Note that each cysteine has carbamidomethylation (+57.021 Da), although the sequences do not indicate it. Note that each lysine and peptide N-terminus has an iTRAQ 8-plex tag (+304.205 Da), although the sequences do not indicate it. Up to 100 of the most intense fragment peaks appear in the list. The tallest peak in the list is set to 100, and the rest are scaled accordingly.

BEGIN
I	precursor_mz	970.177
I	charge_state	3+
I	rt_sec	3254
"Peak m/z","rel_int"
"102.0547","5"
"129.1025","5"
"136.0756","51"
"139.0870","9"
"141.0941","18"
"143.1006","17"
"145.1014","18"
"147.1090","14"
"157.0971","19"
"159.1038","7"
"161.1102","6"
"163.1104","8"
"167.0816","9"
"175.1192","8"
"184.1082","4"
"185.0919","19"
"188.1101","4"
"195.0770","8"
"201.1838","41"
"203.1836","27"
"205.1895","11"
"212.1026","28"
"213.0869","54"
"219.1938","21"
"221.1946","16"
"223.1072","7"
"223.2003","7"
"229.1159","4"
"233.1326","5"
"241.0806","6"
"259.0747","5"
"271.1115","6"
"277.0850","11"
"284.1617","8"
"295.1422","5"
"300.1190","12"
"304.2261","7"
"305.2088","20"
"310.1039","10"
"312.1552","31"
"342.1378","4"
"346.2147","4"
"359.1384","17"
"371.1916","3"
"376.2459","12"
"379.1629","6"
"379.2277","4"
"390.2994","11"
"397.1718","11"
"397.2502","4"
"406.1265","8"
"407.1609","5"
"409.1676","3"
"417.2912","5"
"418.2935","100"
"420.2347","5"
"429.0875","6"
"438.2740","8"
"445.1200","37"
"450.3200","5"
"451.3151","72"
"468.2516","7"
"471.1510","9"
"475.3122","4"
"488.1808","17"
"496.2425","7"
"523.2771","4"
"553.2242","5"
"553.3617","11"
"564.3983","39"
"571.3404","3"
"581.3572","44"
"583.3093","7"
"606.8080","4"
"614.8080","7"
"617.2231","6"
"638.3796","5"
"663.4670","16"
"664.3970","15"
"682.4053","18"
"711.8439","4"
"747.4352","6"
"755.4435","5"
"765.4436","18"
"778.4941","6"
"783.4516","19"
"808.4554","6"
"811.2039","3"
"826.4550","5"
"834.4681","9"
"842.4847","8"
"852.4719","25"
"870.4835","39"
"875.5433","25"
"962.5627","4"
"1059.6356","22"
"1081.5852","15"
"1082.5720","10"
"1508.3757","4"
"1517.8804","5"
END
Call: LYTTSPNM[+15.9949]EESYLPSPDVLK - 0.99
PTMs: oxidation on M8
Elemental formula: C116[13C]14H206N28[15N]2O42S
Calculated monoisotopic mass: 2907.5037 Da
Share of listed intensity explained: 62%
Bond coverage: 12 of 19
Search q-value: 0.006
Order not shown by the fragments: P6-N7, M8-L13, P14-S15
Fragment assignments: 418.2935 is b1, 451.3151 is y1, 213.0869 is internal PD, 136.0756 is Imm-Y, 581.3572 is b2, 870.4835 is b5, 564.3983 is y2, 312.1552 is internal PDV, 212.1026 is internal PN, 852.4719 is b5-H2O, 875.5433 is y5, 1059.6356 is y7, 305.2088 is tag ion, 157.0971 is internal SP-CO, 783.4516 is b4, 185.0919 is internal SP, 682.4053 is b3, 765.4436 is b4-H2O, 488.1808 is internal PNM[+15.9949]E, 359.1384 is internal PNM[+15.9949], 663.4670 is y3, 1081.5852 is b7, 664.3970 is b3-H2O, 300.1190 is internal SPD, 553.3617 is a2, 397.1718 is internal PSPD, 277.0850 is internal M[+15.9949]E, 390.2994 is a1, 1082.5720 is b7 13C, 167.0816 is internal SP-H2O, 438.2740 is y5 2+, 406.1265 is internal M[+15.9949]EE, 842.4847 is a5, 496.2425 is internal PSPDV, 778.4941 is y4, 617.2231 is internal PNM[+15.9949]EE, 102.0547 is Imm-E, 259.0747 is internal M[+15.9949]E-H2O, 184.1082 is internal PN-CO

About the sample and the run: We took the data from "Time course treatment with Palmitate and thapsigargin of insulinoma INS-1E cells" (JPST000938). This one is from Rattus rattus. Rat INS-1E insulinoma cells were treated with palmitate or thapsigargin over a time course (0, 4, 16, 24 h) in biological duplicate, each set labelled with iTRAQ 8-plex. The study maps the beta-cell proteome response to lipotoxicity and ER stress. Sample conditions: material: INS-1E insulinoma cells; strain: INS-1E. Digestion of the proteins employed trypsin. Acquisition details: instrument LTQ Orbitrap Velos, fragmentation HCD.